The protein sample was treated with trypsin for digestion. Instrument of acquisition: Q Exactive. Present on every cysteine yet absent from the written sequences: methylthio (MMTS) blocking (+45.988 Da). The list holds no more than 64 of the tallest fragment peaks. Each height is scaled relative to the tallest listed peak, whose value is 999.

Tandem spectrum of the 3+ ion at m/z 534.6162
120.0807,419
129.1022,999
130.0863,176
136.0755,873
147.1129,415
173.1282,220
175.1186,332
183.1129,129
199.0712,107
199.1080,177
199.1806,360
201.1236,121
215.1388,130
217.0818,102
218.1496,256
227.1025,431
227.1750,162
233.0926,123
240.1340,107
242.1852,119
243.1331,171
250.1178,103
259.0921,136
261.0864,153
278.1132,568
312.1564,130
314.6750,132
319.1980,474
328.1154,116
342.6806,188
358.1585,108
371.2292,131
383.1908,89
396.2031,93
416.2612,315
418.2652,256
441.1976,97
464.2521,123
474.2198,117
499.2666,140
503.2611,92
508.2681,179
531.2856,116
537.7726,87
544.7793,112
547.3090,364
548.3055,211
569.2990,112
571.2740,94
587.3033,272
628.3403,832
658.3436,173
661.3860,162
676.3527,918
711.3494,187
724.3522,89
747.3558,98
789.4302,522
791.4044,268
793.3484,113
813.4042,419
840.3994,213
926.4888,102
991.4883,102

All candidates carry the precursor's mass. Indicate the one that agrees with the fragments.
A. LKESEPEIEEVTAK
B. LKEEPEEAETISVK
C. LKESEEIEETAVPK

A
Matched ions (b and y): 14 for A, 4 for B and 5 for C.

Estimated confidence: 99%
Annotated peaks: y1-H2O 129.1022, y1-NH3 130.0863, y1 147.1129, y2-NH3 201.1236, y2 218.1496, b2 242.1852, y3 319.1980, b6^2 342.6806, int EEV 358.1585, b3 371.2292, y4 418.2652, int KESE 474.2198, y9-H2O^2 499.2666, y9^2 508.2681, y5 547.3090, b5-H2O 569.2990, b5 587.3033, y6-H2O 658.3436, y6 676.3527, y7 789.4302, b7 813.4042, b8 926.4888